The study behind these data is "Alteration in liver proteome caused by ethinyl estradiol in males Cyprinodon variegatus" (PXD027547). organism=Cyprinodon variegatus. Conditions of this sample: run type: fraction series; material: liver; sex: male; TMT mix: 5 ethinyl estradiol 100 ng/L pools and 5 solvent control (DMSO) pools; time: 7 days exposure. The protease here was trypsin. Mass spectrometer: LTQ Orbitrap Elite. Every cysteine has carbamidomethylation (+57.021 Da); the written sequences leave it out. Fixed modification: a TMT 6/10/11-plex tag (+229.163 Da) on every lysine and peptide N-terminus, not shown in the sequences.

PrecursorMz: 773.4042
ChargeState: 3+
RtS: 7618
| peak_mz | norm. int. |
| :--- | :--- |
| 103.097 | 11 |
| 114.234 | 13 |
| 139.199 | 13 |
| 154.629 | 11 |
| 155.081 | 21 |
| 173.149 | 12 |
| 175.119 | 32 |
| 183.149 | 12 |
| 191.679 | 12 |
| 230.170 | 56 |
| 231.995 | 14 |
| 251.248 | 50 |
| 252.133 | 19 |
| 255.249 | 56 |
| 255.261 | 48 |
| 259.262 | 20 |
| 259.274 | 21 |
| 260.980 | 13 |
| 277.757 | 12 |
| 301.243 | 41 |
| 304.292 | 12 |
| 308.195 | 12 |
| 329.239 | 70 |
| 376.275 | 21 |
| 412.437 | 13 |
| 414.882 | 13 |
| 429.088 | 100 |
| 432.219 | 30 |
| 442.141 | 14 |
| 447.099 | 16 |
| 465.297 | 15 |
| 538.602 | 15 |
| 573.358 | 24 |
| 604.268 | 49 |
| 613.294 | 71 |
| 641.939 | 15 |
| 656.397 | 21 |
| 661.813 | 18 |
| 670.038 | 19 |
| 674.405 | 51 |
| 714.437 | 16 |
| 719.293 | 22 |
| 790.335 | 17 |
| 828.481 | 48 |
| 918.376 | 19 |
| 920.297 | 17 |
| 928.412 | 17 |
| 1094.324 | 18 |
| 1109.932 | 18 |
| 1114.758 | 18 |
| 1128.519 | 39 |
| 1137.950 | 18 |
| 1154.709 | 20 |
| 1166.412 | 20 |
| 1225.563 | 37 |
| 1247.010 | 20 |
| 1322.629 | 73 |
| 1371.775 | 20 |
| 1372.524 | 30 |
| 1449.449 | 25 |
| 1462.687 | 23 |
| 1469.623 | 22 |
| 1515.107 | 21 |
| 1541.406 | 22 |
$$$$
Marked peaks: y1 at 175.119, y3 at 432.219, y5 at 604.268, y6 at 719.293, y7 at 790.335, y8 at 918.376, y10 at 1128.519, y11 at 1225.563, y11²⁺ at 613.294, y12 at 1322.629, y12²⁺ at 661.813, b1 at 329.239, b3 at 573.358, b4 at 674.405, b6 at 828.481, b4-H2O at 656.397, a1 at 301.243, internal PGP at 252.133, internal PPL at 308.195, cleaved tag at 230.170
Plausible peptides: {"VPFTPGPAPPPLQADGDQER": 0.99}
Calculated mass: 2317.1906 Da
Precursor mass error: +0.1 ppm
Share of listed intensity explained: 45%
Source protein: GRB10 interacting GYF protein 2 (A0A3Q2EL24)
Position in protein: 593-612
Species: Cyprinodon variegatus
Order taken from the database: P2-F3, P5-G6, P7-A8, P11-L12, G16-D17, Q18-E19